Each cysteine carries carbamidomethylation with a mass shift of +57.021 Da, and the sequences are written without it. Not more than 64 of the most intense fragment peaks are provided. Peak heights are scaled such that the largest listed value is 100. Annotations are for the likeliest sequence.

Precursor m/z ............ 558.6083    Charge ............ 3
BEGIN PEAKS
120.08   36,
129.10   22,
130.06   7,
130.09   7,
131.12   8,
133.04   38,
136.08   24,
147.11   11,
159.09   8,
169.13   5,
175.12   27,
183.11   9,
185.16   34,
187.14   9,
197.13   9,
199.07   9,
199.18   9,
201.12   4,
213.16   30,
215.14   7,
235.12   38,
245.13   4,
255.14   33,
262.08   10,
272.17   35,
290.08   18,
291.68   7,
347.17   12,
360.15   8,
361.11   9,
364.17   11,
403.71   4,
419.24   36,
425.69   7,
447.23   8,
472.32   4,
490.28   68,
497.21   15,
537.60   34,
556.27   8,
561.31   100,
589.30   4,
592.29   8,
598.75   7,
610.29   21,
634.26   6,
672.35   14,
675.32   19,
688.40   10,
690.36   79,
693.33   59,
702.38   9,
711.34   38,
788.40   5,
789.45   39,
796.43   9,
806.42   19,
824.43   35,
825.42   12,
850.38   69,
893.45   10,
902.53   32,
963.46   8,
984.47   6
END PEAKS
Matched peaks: y1 +R 175.12, y2 +P 272.17, y3 +F 419.24, y4 +A 490.28, y5 +A 561.31, y6 +E 690.36, y7 +C 850.38, y7^2+ 425.69, y8 +L 963.46, y10^2+ +LT 589.30, b2 +HP 235.12, b4 +FD 497.21, b5 +L 610.29, b6 +T 711.34, b7 +L 824.43, b8 +C 984.47, y2-NH3 255.14, y6-H2O 672.35, b3-H2O 364.17, b5-H2O 592.29, b6-H2O 693.33, b6-H2O^2+ 347.17, b7-H2O 806.42, b7-H2O^2+ 403.71, a7 796.43, internal-LT-CO 187.14, internal-LT-H2O 197.13, internal-LT 215.14, internal-PF 245.13, internal-CE-CO 262.08, internal-CE 290.08, internal-PFD 360.15, internal-CEA 361.11, immonium F 120.08, immonium C(cam) 133.04
Candidates: {"HPFDLTLCEAAFPR": 0.99}
Molecular formula: C76H112N20O21S; Precursor mass error: -0.1 ppm; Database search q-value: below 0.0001

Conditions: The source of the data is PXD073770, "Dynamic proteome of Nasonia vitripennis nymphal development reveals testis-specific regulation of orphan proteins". The sample was prepared from Nasonia vitripennis. Protease: trypsin. Which instrument? Q Exactive HF.